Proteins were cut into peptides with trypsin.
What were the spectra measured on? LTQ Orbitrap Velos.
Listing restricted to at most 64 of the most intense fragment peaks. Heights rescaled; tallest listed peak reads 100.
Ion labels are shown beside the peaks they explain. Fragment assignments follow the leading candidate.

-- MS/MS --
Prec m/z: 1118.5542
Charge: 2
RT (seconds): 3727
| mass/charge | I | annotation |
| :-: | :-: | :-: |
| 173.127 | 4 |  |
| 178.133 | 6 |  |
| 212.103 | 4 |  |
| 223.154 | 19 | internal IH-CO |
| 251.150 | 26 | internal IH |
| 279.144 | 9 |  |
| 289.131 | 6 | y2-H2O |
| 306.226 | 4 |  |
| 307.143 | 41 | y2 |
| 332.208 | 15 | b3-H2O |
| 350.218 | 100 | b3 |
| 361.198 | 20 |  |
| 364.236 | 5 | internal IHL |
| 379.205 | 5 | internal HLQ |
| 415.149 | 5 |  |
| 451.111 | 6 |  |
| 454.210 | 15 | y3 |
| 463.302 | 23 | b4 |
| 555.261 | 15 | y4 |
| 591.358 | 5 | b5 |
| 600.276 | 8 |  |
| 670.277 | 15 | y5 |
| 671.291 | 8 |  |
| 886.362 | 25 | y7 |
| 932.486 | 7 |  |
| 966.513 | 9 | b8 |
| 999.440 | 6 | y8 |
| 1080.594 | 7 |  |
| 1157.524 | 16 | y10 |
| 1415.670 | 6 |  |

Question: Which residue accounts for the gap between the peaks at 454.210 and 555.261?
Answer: The step is 101.051; threonine (T) has residue mass 101.048 and matches it.

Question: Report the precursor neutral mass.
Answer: M = (m/z − 1.00728) × 2 = 2235.094 Da.

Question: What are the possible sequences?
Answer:
1. VIHLQFNNIASITDDTFC[Carbamidomethyl]K [99%]

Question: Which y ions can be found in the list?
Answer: y2, y3, y4, y5, y7, y8 and y10.